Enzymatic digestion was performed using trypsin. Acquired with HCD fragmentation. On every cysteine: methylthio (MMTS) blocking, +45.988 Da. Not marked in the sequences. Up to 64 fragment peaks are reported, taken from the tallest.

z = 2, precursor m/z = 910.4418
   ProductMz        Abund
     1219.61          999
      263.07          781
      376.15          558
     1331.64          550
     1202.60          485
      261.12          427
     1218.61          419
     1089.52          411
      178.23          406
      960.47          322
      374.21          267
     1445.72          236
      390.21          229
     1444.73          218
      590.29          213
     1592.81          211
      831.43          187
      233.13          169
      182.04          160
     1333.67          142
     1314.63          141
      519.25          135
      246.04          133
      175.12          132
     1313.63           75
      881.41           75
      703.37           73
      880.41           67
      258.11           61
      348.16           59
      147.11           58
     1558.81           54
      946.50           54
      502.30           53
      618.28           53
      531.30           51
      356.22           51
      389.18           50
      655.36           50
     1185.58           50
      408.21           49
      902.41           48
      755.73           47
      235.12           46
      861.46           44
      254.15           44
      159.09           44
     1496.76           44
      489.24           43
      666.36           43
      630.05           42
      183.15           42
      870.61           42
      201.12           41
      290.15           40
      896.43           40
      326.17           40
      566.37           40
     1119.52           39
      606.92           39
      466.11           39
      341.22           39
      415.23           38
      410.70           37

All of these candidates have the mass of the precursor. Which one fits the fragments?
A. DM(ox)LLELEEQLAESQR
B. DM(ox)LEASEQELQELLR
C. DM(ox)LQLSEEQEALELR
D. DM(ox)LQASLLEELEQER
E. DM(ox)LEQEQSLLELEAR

Answer: A
The b and y ions that match come to 15 for A, 4 for B, 4 for C, 4 for D and 4 for E.

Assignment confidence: 99%
Fragment annotation: 175.12 is y1; 258.11 is int EQ; 263.07 is b2; 348.16 is a3; 356.22 is int LLE; 374.21 is int M(ox)LL; 376.15 is b3; 390.21 is y3; 489.24 is b4; 519.25 is y4; 590.29 is y5; 618.28 is b5; 703.37 is y6; 831.43 is y7; 960.47 is y8; 1089.52 is y9; 1185.58 is y10-NH3; 1202.60 is y10; 1313.63 is y11-H2O; 1331.64 is y11; 1444.73 is y12; 1445.72 is y12 isotope